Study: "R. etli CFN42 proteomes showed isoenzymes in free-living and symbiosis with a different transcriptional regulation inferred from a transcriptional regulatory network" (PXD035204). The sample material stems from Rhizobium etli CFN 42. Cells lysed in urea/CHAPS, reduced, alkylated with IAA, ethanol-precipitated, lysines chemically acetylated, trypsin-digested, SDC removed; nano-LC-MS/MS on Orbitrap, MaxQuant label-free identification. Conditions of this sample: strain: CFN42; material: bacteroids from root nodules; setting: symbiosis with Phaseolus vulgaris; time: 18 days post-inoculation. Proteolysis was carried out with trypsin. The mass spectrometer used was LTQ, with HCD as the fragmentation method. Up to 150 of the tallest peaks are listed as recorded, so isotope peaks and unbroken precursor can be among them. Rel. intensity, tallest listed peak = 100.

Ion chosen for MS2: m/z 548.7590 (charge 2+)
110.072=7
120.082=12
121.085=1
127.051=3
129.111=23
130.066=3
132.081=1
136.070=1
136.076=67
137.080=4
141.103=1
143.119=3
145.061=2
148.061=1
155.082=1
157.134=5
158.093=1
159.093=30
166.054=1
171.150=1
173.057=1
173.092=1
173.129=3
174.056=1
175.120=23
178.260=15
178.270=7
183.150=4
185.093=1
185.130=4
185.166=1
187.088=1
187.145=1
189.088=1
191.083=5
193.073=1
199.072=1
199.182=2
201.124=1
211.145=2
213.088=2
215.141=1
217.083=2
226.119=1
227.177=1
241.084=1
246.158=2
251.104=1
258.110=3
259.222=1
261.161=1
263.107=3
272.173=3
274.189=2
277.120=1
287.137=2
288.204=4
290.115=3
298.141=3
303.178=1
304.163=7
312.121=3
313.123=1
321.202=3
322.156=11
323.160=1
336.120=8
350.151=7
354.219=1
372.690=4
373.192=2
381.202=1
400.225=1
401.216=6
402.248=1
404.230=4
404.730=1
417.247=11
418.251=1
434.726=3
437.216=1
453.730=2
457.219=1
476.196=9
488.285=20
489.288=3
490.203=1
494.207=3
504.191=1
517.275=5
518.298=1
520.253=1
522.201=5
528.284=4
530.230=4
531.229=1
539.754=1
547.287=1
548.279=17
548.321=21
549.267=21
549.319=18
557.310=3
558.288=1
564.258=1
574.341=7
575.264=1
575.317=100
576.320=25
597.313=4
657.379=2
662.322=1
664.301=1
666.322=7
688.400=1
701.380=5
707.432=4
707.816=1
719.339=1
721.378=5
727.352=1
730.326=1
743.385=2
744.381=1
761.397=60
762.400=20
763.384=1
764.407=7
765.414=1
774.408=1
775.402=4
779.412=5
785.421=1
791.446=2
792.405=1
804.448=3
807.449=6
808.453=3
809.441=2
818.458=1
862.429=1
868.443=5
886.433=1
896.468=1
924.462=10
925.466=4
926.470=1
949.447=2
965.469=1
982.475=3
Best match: GDYWSALER
Posterior probability: 99%
Modified residues: none | Calculated monoisotopic mass: 1095.4985 Da | Error: +4.5 ppm | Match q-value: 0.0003
Interpreted peaks:
m/z 175.120: y1
m/z 304.163: y2
m/z 417.247: y3
m/z 488.285: y4
m/z 575.317: y5
m/z 761.397: y6
m/z 381.202: y6²⁺
m/z 924.462: y7
m/z 520.253: y8²⁺
m/z 173.057: b2
m/z 336.120: b3
m/z 522.201: b4
m/z 158.093: y1-NH3
m/z 287.137: y2-NH3
m/z 400.225: y3-NH3
m/z 557.310: y5-H2O
m/z 558.288: y5-NH3
m/z 743.385: y6-H2O
m/z 372.690: y6-NH3²⁺
m/z 453.730: y7-H2O²⁺
m/z 504.191: b4-H2O
m/z 145.061: a2
m/z 494.207: a4
m/z 539.754: parent-H2O²⁺
m/z 157.134: internal AL-CO
m/z 185.130: internal AL
m/z 322.156: internal YW-CO
m/z 350.151: internal YW
m/z 136.076: imm. Y
m/z 159.093: imm. W
m/z 137.080: imm. Y 13C
m/z 323.160: internal YW-CO 13C
m/z 373.192: y6-NH3²⁺ 13C
m/z 418.251: y3 13C
m/z 489.288: y4 13C
m/z 576.320: y5 13C
m/z 762.400: y6 13C
m/z 925.466: y7 13C
m/z 926.470: y7 13C2